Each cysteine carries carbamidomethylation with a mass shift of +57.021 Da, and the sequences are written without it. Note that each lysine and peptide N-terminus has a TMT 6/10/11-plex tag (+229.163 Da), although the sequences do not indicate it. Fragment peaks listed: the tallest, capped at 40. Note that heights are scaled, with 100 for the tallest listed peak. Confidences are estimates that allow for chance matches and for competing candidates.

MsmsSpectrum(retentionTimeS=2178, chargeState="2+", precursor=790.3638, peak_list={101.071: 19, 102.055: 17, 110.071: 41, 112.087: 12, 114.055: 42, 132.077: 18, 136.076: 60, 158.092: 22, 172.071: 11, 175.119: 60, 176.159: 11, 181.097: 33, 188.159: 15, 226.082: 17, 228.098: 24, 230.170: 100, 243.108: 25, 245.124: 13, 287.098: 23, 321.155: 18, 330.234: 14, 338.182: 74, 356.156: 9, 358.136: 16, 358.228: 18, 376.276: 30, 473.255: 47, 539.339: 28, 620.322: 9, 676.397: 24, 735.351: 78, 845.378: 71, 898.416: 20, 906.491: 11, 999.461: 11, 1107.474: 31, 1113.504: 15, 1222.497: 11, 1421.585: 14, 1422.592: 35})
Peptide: QDFDYTNEYR
Probability: 0.99
Alternative assignments: none in contention
Chemical formula: C67[13C]4H99N16[15N]O24; Calculated monoisotopic mass: 1578.7153 Da; Error: -1.5 ppm; From protein: MORC family CW-type zinc finger protein 3 (MORC3, Q14149); Taxon: Homo sapiens; Observed mass: 1578.713 Da; Residues the ladder does not order: none
Fragment assignments: immonium Q = 101.071 | immonium E = 102.055 | immonium R-NH3 = 112.087 | immonium Y = 136.076 | y1-NH3 = 158.092 | y1 = 175.119 | tag ion = 230.170 | y2-NH3 = 321.155 | a1 = 330.234 | y2 = 338.182 | b1 = 358.228 | b2 = 473.255 | b3 = 620.322 | b4 = 735.351 | y6 = 845.378 | b5 = 898.416 | b6 = 999.461 | y8 = 1107.474 | b7 = 1113.504 | y9 = 1222.497

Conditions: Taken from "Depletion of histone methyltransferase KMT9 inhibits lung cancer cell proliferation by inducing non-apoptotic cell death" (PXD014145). Origin (species): Homo sapiens. Sample details: strain: A549; material: cells; time: 3 days after transfection; medium: DMEM with 10% fetal calf serum; mixed conditions: siControl and siKMT9alpha knock-down, 4 replicates each. The digesting enzyme was trypsin. Acquisition details: instrument Q Exactive, fragmentation HCD.